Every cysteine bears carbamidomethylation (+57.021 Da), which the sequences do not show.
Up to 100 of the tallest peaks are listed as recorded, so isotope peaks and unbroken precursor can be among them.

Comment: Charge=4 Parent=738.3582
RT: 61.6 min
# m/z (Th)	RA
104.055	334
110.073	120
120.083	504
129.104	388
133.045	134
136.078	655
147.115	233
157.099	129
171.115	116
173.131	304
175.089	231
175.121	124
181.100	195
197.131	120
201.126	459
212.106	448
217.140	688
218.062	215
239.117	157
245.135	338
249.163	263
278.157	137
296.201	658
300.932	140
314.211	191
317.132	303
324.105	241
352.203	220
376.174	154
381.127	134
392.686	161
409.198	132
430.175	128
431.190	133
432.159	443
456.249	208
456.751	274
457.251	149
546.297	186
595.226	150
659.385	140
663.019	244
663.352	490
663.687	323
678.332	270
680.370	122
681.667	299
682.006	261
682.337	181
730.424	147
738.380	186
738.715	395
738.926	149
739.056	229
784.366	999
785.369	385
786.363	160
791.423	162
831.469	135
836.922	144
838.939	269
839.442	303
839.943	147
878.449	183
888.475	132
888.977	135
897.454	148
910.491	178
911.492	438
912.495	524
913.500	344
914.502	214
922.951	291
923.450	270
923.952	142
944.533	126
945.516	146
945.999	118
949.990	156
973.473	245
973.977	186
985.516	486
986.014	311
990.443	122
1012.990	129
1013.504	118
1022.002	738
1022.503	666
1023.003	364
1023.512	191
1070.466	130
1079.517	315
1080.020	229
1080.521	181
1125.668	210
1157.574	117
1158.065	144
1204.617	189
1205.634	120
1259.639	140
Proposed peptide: ISLYCGVDPTGDSMHIGHLIPFMMMK - secure
Chemical formula: C130H204N32O36S5; Precursor error: +10.7 ppm; Bonds covered: 13 of 25; Observed mass: 2949.404 Da
Assignments: 104.055 is imm M | 110.073 is imm H | 120.083 is imm F | 129.104 is y1-H2O | 133.045 is imm C(cam) | 136.078 is imm Y | 147.115 is y1 | 173.131 is a2 | 201.126 is b2 | 278.157 is y2 | 296.201 is b3-H2O | 314.211 is b3 | 317.132 is internal CGV | 376.174 is internal PFM | 381.127 is internal YCG | 392.686 is y6 2+ | 409.198 is y3 | 432.159 is internal CGVD | 681.667 is y18 3+ | 682.006 is y18 3+ isotope | 682.337 is y18 3+ 2nd isotope | 784.366 is y6 | 785.369 is y6 isotope | 836.922 is y14 2+ | 897.454 is y7 | 922.951 is y16 2+ | 923.450 is y16 2+ isotope | 923.952 is y16 2+ 2nd isotope | 973.473 is y17 2+ | 973.977 is y17 2+ isotope | 1012.990 is y18-H2O 2+ | 1022.002 is y18 2+ | 1022.503 is y18 2+ isotope | 1023.003 is y18 2+ 2nd isotope | 1023.512 is y18 2+ 3rd isotope | 1079.517 is y19 2+ | 1080.020 is y19 2+ isotope | 1080.521 is y19 2+ 2nd isotope | 1204.617 is y10

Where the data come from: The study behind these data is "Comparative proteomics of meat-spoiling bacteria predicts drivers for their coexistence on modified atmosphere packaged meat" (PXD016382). Sample conditions: material: bacterial cells; medium: meat simulation medium; time: exponential growth phase. The protein sample was treated with trypsin for digestion. The instrument in this experiment was Q Exactive HF-X; ions were fragmented by HCD.